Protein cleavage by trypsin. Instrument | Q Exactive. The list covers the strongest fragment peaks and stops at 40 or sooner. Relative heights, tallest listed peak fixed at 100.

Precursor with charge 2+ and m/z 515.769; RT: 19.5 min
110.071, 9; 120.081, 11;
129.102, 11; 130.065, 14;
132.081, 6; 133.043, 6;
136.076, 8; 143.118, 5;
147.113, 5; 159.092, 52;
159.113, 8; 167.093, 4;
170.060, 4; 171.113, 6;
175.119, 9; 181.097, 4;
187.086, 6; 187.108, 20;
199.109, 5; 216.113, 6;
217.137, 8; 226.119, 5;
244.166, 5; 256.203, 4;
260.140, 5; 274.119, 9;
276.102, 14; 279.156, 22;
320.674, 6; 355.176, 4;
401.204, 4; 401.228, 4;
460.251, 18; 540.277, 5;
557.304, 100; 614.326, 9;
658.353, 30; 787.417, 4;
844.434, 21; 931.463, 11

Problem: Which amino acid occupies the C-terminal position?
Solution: R (arginine).

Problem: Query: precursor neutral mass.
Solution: 1029.523 Da, the result of (m/z minus 1.00728) times 2.

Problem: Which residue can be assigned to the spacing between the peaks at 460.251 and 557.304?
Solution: A difference of 97.053 is observed; it matches proline (P), residue mass 97.053.

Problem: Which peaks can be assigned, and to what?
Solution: 175.119 is y1 +R, 460.251 is y4 +PTS, 557.304 is y5 +P, 279.156 is y5(2+), 658.353 is y6 +T, 844.434 is y7 +W, 931.463 is y8 +S, 187.108 is b2 +VS, 540.277 is y5-17, 320.674 is y6-18(2+), 355.176 is b3-18, 159.113 is a2, 171.113 is internal TP-28, 181.097 is internal TP-18, 199.109 is internal TP, 274.119 is internal SW, 159.092 is immonium W

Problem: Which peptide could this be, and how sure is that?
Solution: VSWTPPTSR 0.99

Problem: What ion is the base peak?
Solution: Peak m/z 557.304 -> y5: the last 5 residues (PPTSR), charge 1+.